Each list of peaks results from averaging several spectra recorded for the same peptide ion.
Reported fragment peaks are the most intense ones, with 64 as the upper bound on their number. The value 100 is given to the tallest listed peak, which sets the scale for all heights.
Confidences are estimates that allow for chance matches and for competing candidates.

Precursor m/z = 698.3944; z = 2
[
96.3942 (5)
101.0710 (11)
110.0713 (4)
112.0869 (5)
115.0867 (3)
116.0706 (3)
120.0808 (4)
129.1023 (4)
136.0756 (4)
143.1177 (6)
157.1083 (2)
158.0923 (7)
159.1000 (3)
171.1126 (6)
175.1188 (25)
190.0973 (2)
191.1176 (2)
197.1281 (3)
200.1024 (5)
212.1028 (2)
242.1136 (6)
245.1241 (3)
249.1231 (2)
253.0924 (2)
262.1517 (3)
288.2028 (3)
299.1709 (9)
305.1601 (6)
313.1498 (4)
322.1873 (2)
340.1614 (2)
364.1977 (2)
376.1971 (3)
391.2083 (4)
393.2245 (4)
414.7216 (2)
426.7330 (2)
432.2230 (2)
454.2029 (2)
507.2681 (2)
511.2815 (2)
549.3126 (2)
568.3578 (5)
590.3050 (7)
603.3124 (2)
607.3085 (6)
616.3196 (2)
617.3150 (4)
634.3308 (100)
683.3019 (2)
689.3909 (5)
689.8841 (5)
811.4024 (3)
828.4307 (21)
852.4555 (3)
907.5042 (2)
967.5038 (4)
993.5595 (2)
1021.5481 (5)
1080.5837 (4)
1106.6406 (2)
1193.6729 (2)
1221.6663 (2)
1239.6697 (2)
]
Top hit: VAQLRPNQNISR
P(correct): 99%
Molecular formula: C58H102N22O18; Calculated mass: 1394.7742 Da; Explained intensity: 40%; Cleavages seen: 7 of 11; Order not fixed by the main ion series: V1-A2, L4-R5, P6-Q8
Peak assignments: imm. Q (101.07) | imm. R-NH3 (112.09) | a2 (143.12) | y1-H2O (157.11) | y1-NH3 (158.09) | b2 (171.11) | y1 (175.12) | y2-NH3 (245.12) | y2 (262.15) | b3 (299.17) | int PNQ (340.16) | y7++ (414.72) | int PNQN (454.20) | b9++ (511.28) | y9++ (549.31) | b5 (568.36) | prec-H2O++ (689.39) | prec-NH3++ (689.88) | y7-NH3 (811.40) | y7 (828.43) | b8 (907.50) | y8-NH3 (967.50) | a9 (993.56) | b9 (1021.55) | y9-NH3 (1080.58) | a11 (1193.67) | b11 (1221.67)

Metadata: Organism: Escherichia coli. The spectra were recorded with HCD fragmentation.